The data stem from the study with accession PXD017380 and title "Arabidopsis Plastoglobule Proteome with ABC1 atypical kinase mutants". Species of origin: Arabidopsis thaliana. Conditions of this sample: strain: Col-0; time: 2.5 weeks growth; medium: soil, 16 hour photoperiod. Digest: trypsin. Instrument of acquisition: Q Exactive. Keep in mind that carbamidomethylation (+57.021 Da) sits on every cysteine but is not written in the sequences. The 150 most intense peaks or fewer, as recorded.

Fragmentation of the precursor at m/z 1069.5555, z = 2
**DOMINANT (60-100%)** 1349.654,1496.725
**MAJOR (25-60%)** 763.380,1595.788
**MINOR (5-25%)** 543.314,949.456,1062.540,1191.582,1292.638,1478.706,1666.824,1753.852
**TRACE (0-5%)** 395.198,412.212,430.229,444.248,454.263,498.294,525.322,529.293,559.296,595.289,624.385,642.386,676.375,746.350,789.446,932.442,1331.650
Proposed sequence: VIATSAVFGTEIWPAAEYGR [0.99]
Modified residues: none
Chemical formula: C99H148N24O29
Theoretical neutral mass: 2137.0844 Da
Backbone bonds with an ion: 12 of 19
Observed mass: 2137.096 Da
Order taken from the database: V1-T4, P14-A15, A16-E17, Y18-R20
Annotated peaks: y3 at 395.198, y5 at 595.289, y7 at 763.380, y8 at 949.456, y9 at 1062.540, y10 at 1191.582, y11 at 1292.638, y12 at 1349.654, y13 at 1496.725, y14 at 1595.788, y15 at 1666.824, y16 at 1753.852, b6 at 543.314, b7 at 642.386, b8 at 789.446, y7-NH3 at 746.350, y8-NH3 at 932.442, y12-H2O at 1331.650, y13-H2O at 1478.706, b5-H2O at 454.263, b7-H2O at 624.385